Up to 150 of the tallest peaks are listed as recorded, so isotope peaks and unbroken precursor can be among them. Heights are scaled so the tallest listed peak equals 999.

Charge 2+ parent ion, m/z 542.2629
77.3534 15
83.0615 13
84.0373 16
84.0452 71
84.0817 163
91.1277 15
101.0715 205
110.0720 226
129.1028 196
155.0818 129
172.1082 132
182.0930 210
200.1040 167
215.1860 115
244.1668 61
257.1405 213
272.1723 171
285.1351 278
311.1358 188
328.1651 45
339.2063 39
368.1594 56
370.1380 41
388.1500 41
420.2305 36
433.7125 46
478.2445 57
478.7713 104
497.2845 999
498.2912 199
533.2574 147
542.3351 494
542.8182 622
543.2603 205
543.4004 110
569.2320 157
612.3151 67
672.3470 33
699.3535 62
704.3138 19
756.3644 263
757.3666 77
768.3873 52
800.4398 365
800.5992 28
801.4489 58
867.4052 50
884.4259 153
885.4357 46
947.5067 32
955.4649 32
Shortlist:
1) QAQGSDPQPR (secure)
Elemental formula: C43H70N16O17; Calculated monoisotopic mass: 1082.5105 Da; Cleavages seen: 7 of 9; Order not fixed by the main ion series: P7-Q8, P9-R10
Fragment annotation: 272.1723 y2; 497.2845 y4; 612.3151 y5; 699.3535 y6; 756.3644 y7; 884.4259 y8; 955.4649 y9; 478.2445 y9++; 200.1040 b2; 328.1651 b3; 867.4052 y8-NH3; 433.7125 y8-H2O++; 182.0930 b2-H2O; 311.1358 b3-NH3; 368.1594 b4-NH3; 569.2320 b6-H2O; 101.0715 a1; 172.1082 a2; 533.2574 p-H2O++; 388.1500 int(QGSD); 84.0452 imm. Q-NH3; 498.2912 y4 isotope; 757.3666 y7 isotope; 885.4357 y8 isotope

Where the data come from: The sample was sourced from Mus musculus. Conditions of this sample: material: nuclear extract; extract: GFP-trap immunoprecipitate. Digestion was done with trypsin. The spectra come from Q Exactive HF-X, and fragmentation was by HCD.